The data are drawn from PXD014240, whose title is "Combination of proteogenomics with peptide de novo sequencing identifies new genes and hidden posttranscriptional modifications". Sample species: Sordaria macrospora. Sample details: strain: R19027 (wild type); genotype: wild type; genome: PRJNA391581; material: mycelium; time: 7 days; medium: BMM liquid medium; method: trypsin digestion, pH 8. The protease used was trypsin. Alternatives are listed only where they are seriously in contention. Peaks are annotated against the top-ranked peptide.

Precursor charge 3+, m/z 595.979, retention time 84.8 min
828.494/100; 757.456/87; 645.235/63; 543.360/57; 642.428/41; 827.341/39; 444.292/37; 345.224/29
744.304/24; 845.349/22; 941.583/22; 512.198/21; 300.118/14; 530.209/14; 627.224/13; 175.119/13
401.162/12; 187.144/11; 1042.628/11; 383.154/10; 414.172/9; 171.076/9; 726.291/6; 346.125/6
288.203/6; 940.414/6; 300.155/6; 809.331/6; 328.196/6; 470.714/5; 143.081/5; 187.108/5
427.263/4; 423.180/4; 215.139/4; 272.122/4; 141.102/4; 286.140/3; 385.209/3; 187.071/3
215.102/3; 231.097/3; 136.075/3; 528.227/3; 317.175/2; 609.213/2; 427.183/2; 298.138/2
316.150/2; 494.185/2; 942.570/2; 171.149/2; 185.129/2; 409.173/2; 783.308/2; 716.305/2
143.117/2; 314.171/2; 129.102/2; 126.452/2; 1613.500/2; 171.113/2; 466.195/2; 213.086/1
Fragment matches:
m/z 175.119: y1 +R
m/z 288.203: y2 +I
m/z 345.224: y3 +G
m/z 444.292: y4 +V
m/z 543.360: y5 +V
m/z 642.428: y6 +V
m/z 757.456: y7 +D
m/z 828.494: y8 +A
m/z 941.583: y9 +I
m/z 1042.628: y10 +T
m/z 171.076: b2 +[Delta:H(2)C(2)]-SG
m/z 300.118: b3 +E
m/z 401.162: b4 +T
m/z 530.209: b5 +E
m/z 645.235: b6 +D
m/z 744.304: b7 +V
m/z 845.349: b8 +T
m/z 328.196: y3-17
m/z 427.263: y4-17
m/z 383.154: b4-18
m/z 512.198: b5-18
m/z 627.224: b6-18
m/z 726.291: b7-18
m/z 827.341: b8-18
m/z 143.081: a2
m/z 272.122: a3
m/z 716.305: a7
m/z 143.117: internal-GI-28
m/z 171.113: internal-GI
m/z 185.129: internal-IA
m/z 187.071: internal-GE
m/z 187.108: internal-DV-28
m/z 187.144: internal-TI-28
m/z 213.086: internal-ET-18
m/z 215.102: internal-DV
m/z 215.139: internal-TI
m/z 231.097: internal-ET
m/z 286.140: internal-ADV
m/z 298.138: internal-DVT-18
m/z 300.155: internal-IAD
m/z 314.171: internal-DVV
m/z 316.150: internal-DVT
m/z 346.125: internal-TED
m/z 385.209: internal-ADVV
First choice: [Delta:H(2)C(2)]-SGETEDVTIADVVVGIR - 90%
Modifications: an acetaldehyde adduct on the N-terminus
Backbone bonds with an ion: 15 of 16
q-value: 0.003
Protein match: Enolase (SMACR_00379, A0A8S8ZQ61)
Protein positions: 377-393
Observed mass: 1784.915 Da
Order taken from the database: S1-G2